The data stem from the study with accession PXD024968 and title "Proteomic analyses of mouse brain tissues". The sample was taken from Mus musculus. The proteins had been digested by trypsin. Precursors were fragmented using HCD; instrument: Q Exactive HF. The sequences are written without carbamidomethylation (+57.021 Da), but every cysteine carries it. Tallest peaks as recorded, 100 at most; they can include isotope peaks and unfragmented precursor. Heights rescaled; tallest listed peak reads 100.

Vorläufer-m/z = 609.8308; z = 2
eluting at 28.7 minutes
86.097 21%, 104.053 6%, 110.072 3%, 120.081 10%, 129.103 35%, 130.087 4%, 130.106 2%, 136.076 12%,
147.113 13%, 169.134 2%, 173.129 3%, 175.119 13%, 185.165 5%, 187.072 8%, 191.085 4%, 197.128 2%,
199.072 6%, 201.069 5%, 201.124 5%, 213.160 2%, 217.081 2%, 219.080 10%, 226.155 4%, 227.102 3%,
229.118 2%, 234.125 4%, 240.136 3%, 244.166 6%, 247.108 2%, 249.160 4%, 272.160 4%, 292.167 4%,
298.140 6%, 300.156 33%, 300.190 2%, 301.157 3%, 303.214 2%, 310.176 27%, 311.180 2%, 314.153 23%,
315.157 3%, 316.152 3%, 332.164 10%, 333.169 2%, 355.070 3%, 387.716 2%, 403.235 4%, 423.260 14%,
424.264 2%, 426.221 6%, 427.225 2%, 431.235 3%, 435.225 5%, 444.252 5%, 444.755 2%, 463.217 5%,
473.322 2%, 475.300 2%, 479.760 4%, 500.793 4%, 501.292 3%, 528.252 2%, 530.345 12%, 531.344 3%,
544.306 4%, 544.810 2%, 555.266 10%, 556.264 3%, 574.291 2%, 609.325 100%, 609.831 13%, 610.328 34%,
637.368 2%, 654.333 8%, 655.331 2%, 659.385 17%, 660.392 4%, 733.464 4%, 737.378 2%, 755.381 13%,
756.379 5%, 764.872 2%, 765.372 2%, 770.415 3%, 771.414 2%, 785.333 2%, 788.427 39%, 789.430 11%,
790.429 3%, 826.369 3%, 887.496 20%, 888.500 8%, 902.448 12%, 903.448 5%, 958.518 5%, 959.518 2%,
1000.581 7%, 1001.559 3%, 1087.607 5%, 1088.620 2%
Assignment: MSLVEEGAVKR [very high, 99%]
Molecular formula: C51H91N15O17S
Monoisotopic mass: 1217.6438 Da
Mass error: +2.7 ppm
Intensity explained: 36%
Cleavages seen: 9 of 10
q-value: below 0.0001
Order not shown by the fragments: A8-V9
Matched peaks: 86.097 = immonium L/I | 104.053 = immonium M | 175.119 = y1 | 191.085 = a2 | 201.069 = b2-H2O | 219.080 = b2 | 300.190 = int(SLV) | 303.214 = y2 | 314.153 = b3-H2O | 315.157 = b3-H2O isotope | 332.164 = b3 | 333.169 = b3 isotope | 403.235 = a4 | 431.235 = b4 | 444.252 = y8++ | 444.755 = y8++ isotope | 473.322 = y4 | 500.793 = y9++ | 501.292 = y9++ isotope | 530.345 = y5 | 531.344 = y5 isotope | 544.306 = y10++ | 544.810 = y10++ isotope | 609.831 = prec++ | 659.385 = y6 | 660.392 = y6 isotope | 770.415 = y7-H2O | 771.414 = y7-H2O isotope | 788.427 = y7 | 789.430 = y7 isotope | 790.429 = y7 2nd isotope | 887.496 = y8 | 888.500 = y8 isotope | 1000.581 = y9 | 1087.607 = y10 | 1088.620 = y10 isotope